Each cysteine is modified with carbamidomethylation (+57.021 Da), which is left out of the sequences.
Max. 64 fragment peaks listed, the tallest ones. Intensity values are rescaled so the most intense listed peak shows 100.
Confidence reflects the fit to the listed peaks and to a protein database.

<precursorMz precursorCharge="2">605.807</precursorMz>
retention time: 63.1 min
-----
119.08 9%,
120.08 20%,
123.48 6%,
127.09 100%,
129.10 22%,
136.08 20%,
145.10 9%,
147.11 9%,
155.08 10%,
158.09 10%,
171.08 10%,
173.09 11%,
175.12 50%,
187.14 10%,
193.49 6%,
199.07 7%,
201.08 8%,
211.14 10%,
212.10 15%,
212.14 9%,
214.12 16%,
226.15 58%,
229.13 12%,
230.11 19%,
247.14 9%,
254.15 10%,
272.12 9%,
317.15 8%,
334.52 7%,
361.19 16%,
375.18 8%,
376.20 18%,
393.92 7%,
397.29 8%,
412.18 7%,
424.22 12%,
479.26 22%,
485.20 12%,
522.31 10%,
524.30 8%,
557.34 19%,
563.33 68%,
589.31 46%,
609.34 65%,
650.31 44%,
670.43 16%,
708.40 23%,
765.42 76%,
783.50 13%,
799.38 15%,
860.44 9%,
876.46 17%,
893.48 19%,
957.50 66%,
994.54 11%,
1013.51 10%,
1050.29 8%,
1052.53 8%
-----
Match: ESTQGVSSLFR
Estimated probability: 99%
Mods: none; Chemical formula: C51H83N15O19; Calculated mass: 1209.5990 Da; Intensity explained: 28%; Bonds covered: 7 of 10; Organism: Homo sapiens; Measured neutral mass: 1209.599 Da; Residues whose order the peaks leave open: E1-S2, S8-F10
Fragment assignments:
* 120.08 = F immonium
* 158.09 = y1-NH3
* 175.12 = y1
* 199.07 = b2-H2O
* 317.15 = int STQ
* 485.20 = b5-H2O
* 522.31 = y4
* 609.34 = y5
* 708.40 = y6
* 765.42 = y7
* 876.46 = y8-NH3
* 893.48 = y8
* 994.54 = y9

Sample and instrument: The sample originates from Homo sapiens. The sample: strain: OSU-CLL; material: cells; treatment: alkyne-tagged analog 19; time: 2 h; extract: click-chemistry biotin azide streptavidin pull-down, tryptic digest. The enzyme used for digestion was trypsin. MS/MS on Orbitrap Fusion Lumos, fragmentation by HCD.